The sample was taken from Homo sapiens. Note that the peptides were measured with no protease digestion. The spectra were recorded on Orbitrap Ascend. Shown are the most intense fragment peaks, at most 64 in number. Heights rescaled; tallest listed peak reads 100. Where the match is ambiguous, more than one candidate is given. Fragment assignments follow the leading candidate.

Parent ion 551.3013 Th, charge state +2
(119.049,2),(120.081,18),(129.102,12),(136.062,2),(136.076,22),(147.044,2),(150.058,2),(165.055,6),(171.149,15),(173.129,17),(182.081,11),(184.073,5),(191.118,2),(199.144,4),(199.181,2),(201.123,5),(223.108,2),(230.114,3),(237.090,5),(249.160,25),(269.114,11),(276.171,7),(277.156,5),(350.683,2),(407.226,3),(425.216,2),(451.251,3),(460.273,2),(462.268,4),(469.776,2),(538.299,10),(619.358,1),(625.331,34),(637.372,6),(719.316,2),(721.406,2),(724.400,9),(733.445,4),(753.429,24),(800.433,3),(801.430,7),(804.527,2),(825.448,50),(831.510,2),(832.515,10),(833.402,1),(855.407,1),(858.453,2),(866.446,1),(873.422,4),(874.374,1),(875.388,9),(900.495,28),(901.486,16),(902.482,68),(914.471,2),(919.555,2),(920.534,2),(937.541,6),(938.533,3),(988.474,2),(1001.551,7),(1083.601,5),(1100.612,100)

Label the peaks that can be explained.
y1 182.081
y4 538.299
y5 637.372
y6 724.400
y7 825.448
y8 938.533
b2 277.156
y5-H2O 619.358
a2 249.160
Imm-Y 136.076

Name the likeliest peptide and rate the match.
YITSVSRLY [99%]
Another precursor seems to contribute: SLFKSLSRY/2 at m/z 550.81, with b2 201.123, y3 425.216, y5 625.331, y6 753.429, y7 900.495